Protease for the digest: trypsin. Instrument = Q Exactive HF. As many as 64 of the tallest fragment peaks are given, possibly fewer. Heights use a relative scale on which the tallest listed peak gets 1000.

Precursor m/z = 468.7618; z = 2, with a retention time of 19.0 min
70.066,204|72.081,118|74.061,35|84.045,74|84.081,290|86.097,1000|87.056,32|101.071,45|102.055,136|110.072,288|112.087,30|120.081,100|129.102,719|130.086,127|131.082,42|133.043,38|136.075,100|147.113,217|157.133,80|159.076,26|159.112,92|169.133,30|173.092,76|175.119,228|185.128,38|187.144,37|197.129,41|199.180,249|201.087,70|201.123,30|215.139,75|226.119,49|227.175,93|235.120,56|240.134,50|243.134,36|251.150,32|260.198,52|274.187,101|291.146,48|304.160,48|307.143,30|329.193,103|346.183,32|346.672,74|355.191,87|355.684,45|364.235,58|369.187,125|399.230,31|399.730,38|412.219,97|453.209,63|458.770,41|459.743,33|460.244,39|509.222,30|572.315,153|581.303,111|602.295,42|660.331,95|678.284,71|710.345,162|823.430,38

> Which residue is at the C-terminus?
Arginine, i.e. R.

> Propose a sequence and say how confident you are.
ILEKYDR
How sure: 0.98
Could also be: none

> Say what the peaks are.
84.05 (imm. E-H2O) | 84.08 (imm. K-NH3) | 86.10 (imm. L/I) | 102.06 (imm. E) | 112.09 (imm. R-NH3) | 136.08 (imm. Y) | 175.12 (y1) | 199.18 (a2) | 227.18 (b2) | 346.67 (y5-H2O 2+) | 412.22 (y6 2+) | 453.21 (y3) | 460.24 (parent-NH3 2+) | 581.30 (y4) | 710.35 (y5) | 823.43 (y6)

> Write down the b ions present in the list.
b2.